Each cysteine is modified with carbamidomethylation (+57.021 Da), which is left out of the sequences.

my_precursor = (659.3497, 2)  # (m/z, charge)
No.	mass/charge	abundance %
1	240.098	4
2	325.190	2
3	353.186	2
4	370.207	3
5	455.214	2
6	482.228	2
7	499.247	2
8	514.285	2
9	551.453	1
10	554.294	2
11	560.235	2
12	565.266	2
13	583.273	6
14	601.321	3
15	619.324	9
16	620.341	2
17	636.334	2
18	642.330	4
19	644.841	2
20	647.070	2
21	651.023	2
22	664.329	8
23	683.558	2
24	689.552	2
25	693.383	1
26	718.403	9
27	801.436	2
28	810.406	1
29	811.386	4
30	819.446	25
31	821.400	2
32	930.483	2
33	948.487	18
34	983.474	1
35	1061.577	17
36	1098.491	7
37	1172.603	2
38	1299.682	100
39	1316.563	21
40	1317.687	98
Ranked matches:
- QQLETVEK(+86.04)EK: 0.85
- another sequence or form: 0.15
Modifications: hydroxyisobutyrylation on K8
Explained intensity: 54%
Bonds covered: 5 of 9
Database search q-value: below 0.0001
Species: Mus musculus
Measured neutral mass: 1316.685 Da
Marked peaks:
mz,ion
1317.687,prec
819.446,y6
948.487,y7
1061.577,y8
718.403,y5
619.324,y4
583.273,b5-NH3
240.098,b2-NH3
811.386,b7-NH3
370.207,b3
601.321,y4-H2O
499.247,b4
482.228,b4-NH3
801.436,y6-H2O
353.186,b3-NH3
1172.603,y9-NH3
930.483,y7-H2O
810.406,b7-H2O

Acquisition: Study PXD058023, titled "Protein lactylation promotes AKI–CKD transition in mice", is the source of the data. Sample organism: Mus musculus. Proteins were proteolysed with trypsin. Data acquired on timsTOF Pro. The peak lists were processed by MaxQuant, which moves fragments of known charge to their 1+ m/z.